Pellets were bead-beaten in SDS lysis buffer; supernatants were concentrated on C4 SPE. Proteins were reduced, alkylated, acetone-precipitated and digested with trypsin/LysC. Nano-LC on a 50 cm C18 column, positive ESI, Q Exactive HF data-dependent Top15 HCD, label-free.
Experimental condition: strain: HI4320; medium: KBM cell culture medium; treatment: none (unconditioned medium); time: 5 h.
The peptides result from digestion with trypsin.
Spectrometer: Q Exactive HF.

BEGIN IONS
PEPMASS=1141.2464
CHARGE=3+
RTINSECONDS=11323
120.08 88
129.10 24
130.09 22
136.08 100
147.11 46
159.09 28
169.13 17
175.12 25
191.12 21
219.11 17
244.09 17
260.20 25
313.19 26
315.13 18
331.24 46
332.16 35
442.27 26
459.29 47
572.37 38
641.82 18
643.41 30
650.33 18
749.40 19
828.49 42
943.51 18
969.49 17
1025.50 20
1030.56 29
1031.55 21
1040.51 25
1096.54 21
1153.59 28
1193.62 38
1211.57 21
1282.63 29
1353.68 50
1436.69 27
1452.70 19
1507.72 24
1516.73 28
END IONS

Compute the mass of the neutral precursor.
By the relation M = (m/z − 1.00728) × 3, M is 3420.717 Da.

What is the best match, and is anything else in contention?
AFGGLDAVTHALEAYVSVLANEYSDGQALQALK, 0.99

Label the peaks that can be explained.
* 120.08 = Imm-F
* 129.10 = y_1-H2O
* 130.09 = y_1-NH3
* 136.08 = Imm-Y
* 147.11 = y_1
* 191.12 = a_2
* 219.11 = b_2
* 244.09 = int. NE
* 260.20 = y_2
* 313.19 = int. QAL
* 315.13 = int. ANE
* 331.24 = y_3
* 442.27 = y_4-NH3
* 459.29 = y_4
* 572.37 = y_5
* 641.82 = b_13(2+)
* 643.41 = y_6
* 828.49 = y_8
* 943.51 = y_9
* 969.49 = b_10
* 1030.56 = y_10
* 1040.51 = b_11
* 1153.59 = b_12
* 1193.62 = y_11
* 1282.63 = b_13
* 1353.68 = b_14
* 1436.69 = y_13
* 1507.72 = y_14
* 1516.73 = b_15

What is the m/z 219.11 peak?
At m/z 219.11 the ion is b_2, which denotes the first 2 residues (AF), charge 1+.

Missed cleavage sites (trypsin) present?
There are none.

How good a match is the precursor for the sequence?
The m/z should be 1141.2473 in theory, so the error is -0.8 ppm.